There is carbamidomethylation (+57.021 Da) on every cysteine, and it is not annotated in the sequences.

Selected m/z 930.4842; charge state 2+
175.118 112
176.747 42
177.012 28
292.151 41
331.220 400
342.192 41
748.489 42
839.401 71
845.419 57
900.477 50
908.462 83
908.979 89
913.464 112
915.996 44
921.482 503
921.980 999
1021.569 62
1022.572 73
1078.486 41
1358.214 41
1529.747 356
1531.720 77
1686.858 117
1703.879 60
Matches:
1. GITIAISHVEYETDRR: 0.90
PTMs: none
Calculated mass: 1858.9537 Da
Backbone bonds with an ion: 3 of 15
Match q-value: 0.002
Organism: Ferrimicrobium acidiphilum
Ions assigned: y1 175.118; y2 331.220; y6 839.401; p-H2O++ 921.482; p-H2O++ isotope 921.980; b10 1021.569; b10 isotope 1022.572; b14 1529.747

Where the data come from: In terms of species, the sample is from Ferrimicrobium acidiphilum DSM 19497. The sample: strain: DSM 19497; material: cells. The peptides come from proteins digested with trypsin. The peptide ions were fragmented by HCD; the mass spectrometer was Orbitrap Fusion.